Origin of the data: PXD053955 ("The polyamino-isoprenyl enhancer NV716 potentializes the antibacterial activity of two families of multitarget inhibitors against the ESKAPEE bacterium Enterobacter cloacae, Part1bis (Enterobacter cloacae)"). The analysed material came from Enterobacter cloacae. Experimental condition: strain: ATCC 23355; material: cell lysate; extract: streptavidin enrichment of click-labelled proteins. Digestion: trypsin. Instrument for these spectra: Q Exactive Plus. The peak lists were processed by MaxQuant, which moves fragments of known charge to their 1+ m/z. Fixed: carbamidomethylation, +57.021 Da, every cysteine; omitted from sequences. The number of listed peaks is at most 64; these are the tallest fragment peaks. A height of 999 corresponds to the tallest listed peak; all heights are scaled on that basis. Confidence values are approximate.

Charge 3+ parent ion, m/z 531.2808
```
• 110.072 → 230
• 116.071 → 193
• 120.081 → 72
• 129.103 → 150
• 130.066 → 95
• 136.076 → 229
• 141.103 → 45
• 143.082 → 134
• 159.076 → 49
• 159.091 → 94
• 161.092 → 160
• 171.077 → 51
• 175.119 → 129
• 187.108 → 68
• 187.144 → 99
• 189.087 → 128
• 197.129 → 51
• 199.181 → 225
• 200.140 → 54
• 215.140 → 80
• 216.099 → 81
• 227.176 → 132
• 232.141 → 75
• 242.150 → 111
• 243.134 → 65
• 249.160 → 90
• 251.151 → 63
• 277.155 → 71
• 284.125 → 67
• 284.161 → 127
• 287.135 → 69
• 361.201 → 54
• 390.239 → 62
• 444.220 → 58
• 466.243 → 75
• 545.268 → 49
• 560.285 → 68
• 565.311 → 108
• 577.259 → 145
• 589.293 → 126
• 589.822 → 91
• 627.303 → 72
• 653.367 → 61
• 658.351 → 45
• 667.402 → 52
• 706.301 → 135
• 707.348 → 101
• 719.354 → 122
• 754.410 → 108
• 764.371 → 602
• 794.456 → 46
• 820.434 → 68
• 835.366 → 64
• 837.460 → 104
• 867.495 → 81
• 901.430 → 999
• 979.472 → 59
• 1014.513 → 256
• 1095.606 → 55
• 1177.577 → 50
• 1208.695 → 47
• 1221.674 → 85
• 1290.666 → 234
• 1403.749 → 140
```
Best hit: STLLYLHGFNSSPR, probability 0.99
Modified residues: none
Formula: C72H110N20O21
Precursor error: +3.2 ppm
Matched intensity: 59%
Bond coverage: 9 of 13
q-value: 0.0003
Precursor neutral mass: 1590.821 Da
Labelled peaks:
```
• 110.072 → 230 = imm. H
• 116.071 → 193 = ?
• 120.081 → 72 = imm. F
• 129.103 → 150 = ?
• 130.066 → 95 = ?
• 136.076 → 229 = imm. Y
• 141.103 → 45 = ?
• 143.082 → 134 = ?
• 159.076 → 49 = ?
• 159.091 → 94 = ?
• 161.092 → 160 = a2
• 171.077 → 51 = b2-H2O
• 175.119 → 129 = y1
• 187.108 → 68 = ?
• 187.144 → 99 = int TL-CO
• 189.087 → 128 = b2
• 197.129 → 51 = int TL-H2O
• 199.181 → 225 = int LL-CO
• 200.140 → 54 = ?
• 215.140 → 80 = int TL
• 216.099 → 81 = ?
• 227.176 → 132 = int LL
• 232.141 → 75 = ?
• 242.150 → 111 = ?
• 243.134 → 65 = ?
• 249.160 → 90 = int LY-CO
• 251.151 → 63 = int LH
• 277.155 → 71 = int LY
• 284.125 → 67 = ?
• 284.161 → 127 = b3-H2O
• 287.135 → 69 = ?
• 361.201 → 54 = ?
• 390.239 → 62 = int LLY
• 444.220 → 58 = ?
• 466.243 → 75 = ?
• 545.268 → 49 = ?
• 560.285 → 68 = y5
• 565.311 → 108 = ?
• 577.259 → 145 = ?
• 589.293 → 126 = y10++
• 589.822 → 91 = ?
• 627.303 → 72 = ?
• 653.367 → 61 = ?
• 658.351 → 45 = ?
• 667.402 → 52 = ?
• 706.301 → 135 = ?
• 707.348 → 101 = y6
• 719.354 → 122 = ?
• 754.410 → 108 = ?
• 764.371 → 602 = y7
• 794.456 → 46 = ?
• 820.434 → 68 = ?
• 835.366 → 64 = ?
• 837.460 → 104 = ?
• 867.495 → 81 = ?
• 901.430 → 999 = y8
• 979.472 → 59 = ?
• 1014.513 → 256 = y9
• 1095.606 → 55 = ?
• 1177.577 → 50 = y10
• 1208.695 → 47 = ?
• 1221.674 → 85 = ?
• 1290.666 → 234 = y11
• 1403.749 → 140 = y12
```